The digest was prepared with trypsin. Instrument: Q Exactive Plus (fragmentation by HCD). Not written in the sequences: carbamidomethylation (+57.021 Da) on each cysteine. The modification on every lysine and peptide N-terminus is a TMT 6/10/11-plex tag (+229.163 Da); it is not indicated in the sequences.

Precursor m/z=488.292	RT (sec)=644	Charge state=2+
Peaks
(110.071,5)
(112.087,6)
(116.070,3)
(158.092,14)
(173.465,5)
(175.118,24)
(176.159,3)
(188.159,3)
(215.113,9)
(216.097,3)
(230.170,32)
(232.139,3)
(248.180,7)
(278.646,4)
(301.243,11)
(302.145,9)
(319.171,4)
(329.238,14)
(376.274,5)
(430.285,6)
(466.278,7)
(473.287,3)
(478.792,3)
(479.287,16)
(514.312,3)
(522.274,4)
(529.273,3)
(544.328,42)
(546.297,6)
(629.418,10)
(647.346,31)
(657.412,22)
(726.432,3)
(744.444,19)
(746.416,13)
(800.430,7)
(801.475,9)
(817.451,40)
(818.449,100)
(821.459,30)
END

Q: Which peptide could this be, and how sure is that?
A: VTNISGR
Conf.: 99%

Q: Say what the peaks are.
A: 112.087 = imm(R-NH3), 158.092 = y1-NH3, 175.118 = y1, 215.113 = y2-NH3, 216.097 = internal TN, 230.170 = whole tag, 232.139 = y2, 301.243 = a1, 302.145 = y3-NH3, 319.171 = y3, 329.238 = b1, 430.285 = b2, 479.287 = prec-H2O++, 529.273 = y5-NH3, 544.328 = b3, 546.297 = y5, 629.418 = a4, 647.346 = y6, 657.412 = b4, 726.432 = b5-H2O, 744.444 = b5